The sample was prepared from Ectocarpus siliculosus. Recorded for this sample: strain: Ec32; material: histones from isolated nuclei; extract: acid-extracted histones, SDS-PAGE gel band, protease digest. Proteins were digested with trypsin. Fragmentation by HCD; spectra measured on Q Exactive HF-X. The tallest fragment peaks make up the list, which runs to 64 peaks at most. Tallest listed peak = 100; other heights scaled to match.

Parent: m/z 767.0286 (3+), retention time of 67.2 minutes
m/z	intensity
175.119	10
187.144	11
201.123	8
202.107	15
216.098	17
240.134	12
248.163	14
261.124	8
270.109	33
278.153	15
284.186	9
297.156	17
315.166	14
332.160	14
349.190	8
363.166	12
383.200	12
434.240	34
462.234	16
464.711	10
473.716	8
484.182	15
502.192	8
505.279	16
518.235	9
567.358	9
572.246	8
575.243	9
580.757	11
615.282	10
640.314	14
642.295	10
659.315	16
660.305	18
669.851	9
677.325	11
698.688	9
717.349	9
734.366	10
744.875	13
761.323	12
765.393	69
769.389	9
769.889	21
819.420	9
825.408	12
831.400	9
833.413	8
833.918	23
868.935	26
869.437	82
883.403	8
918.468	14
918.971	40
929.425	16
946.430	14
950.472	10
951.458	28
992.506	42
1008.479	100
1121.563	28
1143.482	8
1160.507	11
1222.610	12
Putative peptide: QKEGSFPGDMTLGGEPYAWTK
Certainty: secure
Alternatives: none
Modifications: none
Precursor mass error: +0.6 ppm
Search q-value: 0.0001
Taxon: Ectocarpus siliculosus
Observed mass: 2298.064 Da
Residues the ladder does not order: Q1-F6, P7-G8, G14-E15, P16-Y17, T20-K21
Assignments:
* 248.163 = y2
* 434.240 = y3
* 505.279 = y4
* 765.393 = y6
* 383.200 = y6^2
* 951.458 = y8
* 1008.479 = y9
* 1121.563 = y10
* 1222.610 = y11
* 677.325 = b6
* 831.400 = b8
* 946.430 = b9
* 473.716 = b9^2
* 240.134 = b2-17
* 659.315 = b6-18
* 660.305 = b6-17
* 464.711 = b9-18^2
* 1160.507 = b11-18
* 580.757 = b11-18^2
* 270.109 = internal-PGD
* 297.156 = internal-KEG-18
* 315.166 = internal-KEG
* 332.160 = internal-SFP
* 615.282 = internal-PGDMTL